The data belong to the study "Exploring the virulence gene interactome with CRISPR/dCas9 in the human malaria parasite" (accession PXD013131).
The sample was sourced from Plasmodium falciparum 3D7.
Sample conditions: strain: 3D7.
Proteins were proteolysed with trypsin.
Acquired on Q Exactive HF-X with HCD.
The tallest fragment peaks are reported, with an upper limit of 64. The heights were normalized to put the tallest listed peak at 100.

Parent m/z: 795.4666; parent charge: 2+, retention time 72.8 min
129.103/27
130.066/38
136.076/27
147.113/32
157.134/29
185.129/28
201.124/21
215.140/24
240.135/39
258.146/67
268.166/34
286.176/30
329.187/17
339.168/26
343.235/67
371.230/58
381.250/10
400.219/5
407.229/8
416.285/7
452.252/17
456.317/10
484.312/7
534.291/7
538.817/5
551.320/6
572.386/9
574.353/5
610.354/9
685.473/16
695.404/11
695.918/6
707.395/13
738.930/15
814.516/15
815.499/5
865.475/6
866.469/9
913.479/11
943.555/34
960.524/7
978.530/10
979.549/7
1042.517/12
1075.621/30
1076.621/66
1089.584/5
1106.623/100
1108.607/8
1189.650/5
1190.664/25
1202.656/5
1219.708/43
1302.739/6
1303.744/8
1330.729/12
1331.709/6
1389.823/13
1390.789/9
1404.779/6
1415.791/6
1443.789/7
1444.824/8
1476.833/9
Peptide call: ISGLIYEEIRGVLK (almost certain)
Chemical formula: C73H124N18O21
Precursor error: -0.1 ppm
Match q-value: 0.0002
Source protein: Histone H4 (PF3D7_1105000, Q8IIV2)
Order not shown by the fragments: G11-V12
Peak labels:
129.103/27 (y1-H2O)
130.066/38 (n/a)
136.076/27 (imm. Y)
147.113/32 (y1)
157.134/29 (n/a)
185.129/28 (n/a)
201.124/21 (b2)
215.140/24 (n/a)
240.135/39 (b3-H2O)
258.146/67 (b3)
268.166/34 (n/a)
286.176/30 (n/a)
329.187/17 (n/a)
339.168/26 (n/a)
343.235/67 (a4)
371.230/58 (b4)
381.250/10 (n/a)
400.219/5 (n/a)
407.229/8 (n/a)
416.285/7 (y4)
452.252/17 (n/a)
456.317/10 (a5)
484.312/7 (b5)
534.291/7 (n/a)
538.817/5 (n/a)
551.320/6 (n/a)
572.386/9 (y5)
574.353/5 (n/a)
610.354/9 (y10²⁺)
685.473/16 (y6)
695.404/11 (y12²⁺)
695.918/6 (n/a)
707.395/13 (n/a)
738.930/15 (y13²⁺)
814.516/15 (y7)
815.499/5 (n/a)
865.475/6 (n/a)
866.469/9 (n/a)
913.479/11 (n/a)
943.555/34 (y8)
960.524/7 (n/a)
978.530/10 (n/a)
979.549/7 (n/a)
1042.517/12 (n/a)
1075.621/30 (n/a)
1076.621/66 (n/a)
1089.584/5 (y9-NH3)
1106.623/100 (y9)
1108.607/8 (n/a)
1189.650/5 (n/a)
1190.664/25 (n/a)
1202.656/5 (y10-NH3)
1219.708/43 (y10)
1302.739/6 (a12)
1303.744/8 (a12 iso1)
1330.729/12 (b12)
1331.709/6 (n/a)
1389.823/13 (y12)
1390.789/9 (n/a)
1404.779/6 (n/a)
1415.791/6 (n/a)
1443.789/7 (n/a)
1444.824/8 (n/a)
1476.833/9 (y13)